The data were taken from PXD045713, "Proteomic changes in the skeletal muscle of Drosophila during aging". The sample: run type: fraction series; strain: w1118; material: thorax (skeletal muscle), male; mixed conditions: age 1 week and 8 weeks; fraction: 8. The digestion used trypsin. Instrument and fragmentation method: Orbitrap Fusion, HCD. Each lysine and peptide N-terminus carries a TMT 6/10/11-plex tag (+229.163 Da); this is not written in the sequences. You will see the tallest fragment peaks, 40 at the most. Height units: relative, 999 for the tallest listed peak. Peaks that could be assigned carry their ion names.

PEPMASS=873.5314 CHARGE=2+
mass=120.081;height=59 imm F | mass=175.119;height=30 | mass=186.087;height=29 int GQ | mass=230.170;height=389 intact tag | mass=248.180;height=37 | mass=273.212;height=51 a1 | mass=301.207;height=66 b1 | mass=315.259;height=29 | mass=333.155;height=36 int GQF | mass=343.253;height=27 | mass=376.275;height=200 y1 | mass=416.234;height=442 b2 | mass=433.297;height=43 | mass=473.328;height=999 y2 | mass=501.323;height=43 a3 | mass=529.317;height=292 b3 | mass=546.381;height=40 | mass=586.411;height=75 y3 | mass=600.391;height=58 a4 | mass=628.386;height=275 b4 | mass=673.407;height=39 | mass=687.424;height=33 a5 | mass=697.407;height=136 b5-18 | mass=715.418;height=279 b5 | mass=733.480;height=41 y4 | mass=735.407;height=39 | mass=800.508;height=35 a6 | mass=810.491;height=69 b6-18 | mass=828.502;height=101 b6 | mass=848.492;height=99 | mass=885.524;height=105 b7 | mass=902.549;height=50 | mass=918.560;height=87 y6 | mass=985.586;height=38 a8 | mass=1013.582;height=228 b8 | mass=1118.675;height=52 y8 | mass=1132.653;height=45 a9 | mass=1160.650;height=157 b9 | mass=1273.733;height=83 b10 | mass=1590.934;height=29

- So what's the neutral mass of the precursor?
  1745.048 Da = 2 × (m/z − 1.00728).

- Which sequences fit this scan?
  ADLVSIGQFIPK
Confidence: confident, 99%
Close rivals: none found

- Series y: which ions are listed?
  y1, y2, y3, y4, y6 and y8.

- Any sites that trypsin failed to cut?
  Missed cleavages: none.